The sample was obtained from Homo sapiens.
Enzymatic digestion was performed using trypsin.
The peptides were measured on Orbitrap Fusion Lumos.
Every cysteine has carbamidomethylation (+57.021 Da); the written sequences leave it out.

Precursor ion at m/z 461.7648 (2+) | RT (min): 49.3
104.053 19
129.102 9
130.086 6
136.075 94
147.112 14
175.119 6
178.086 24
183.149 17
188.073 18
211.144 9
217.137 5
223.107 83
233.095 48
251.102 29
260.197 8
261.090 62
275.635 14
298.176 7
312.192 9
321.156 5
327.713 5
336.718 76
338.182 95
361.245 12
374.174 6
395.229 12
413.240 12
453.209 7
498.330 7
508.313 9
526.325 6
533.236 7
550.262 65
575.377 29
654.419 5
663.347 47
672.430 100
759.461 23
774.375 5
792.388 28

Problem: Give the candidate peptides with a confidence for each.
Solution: YSPLTTLK
How sure: almost certain, 99%

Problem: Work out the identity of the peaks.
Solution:
m/z 129.102: y1-H2O
m/z 130.086: y1-NH3
m/z 136.075: imm(Y)
m/z 147.112: y1
m/z 183.149: internal PL-CO
m/z 211.144: internal PL
m/z 223.107: a2
m/z 233.095: b2-H2O
m/z 251.102: b2
m/z 260.197: y2
m/z 298.176: internal SPL
m/z 312.192: internal PLT
m/z 327.713: y6-H2O++
m/z 336.718: y6++
m/z 361.245: y3
m/z 413.240: internal PLTT
m/z 526.325: internal PLTTL
m/z 575.377: y5
m/z 654.419: y6-H2O
m/z 672.430: y6
m/z 759.461: y7
Probable co-eluting peptide: MELPDYR, charge 2, m/z 462.22; its peaks: y1 175.119, b2 261.090, y2 338.182, b3 374.174, y3 453.209, y4 550.262, y5 663.347, y6 792.388